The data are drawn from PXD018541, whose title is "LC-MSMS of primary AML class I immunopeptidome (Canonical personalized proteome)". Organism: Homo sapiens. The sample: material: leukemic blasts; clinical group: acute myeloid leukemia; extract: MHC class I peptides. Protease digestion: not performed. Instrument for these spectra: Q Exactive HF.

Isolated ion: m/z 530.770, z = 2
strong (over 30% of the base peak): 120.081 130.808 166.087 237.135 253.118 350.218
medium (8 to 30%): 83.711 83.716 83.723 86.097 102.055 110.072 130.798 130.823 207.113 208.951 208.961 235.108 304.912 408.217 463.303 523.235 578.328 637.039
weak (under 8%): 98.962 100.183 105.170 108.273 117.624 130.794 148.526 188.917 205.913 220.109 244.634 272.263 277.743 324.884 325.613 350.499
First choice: VHILDTESF (99%)
Formula: C48H73N11O16; Intensity explained: 53%; Bonds covered: 6 of 8; Neutral mass: 1059.525 Da; Residues whose order the peaks leave open: V1-H2, T6-E7
Interpreted peaks: 166.087 (y1) | 120.081 (F immonium) | 253.118 (y2) | 350.218 (b3) | 237.135 (b2) | 102.055 (E immonium) | 86.097 (L/I immonium) | 578.328 (b5) | 235.108 (y2-H2O) | 110.072 (H immonium) | 463.303 (b4)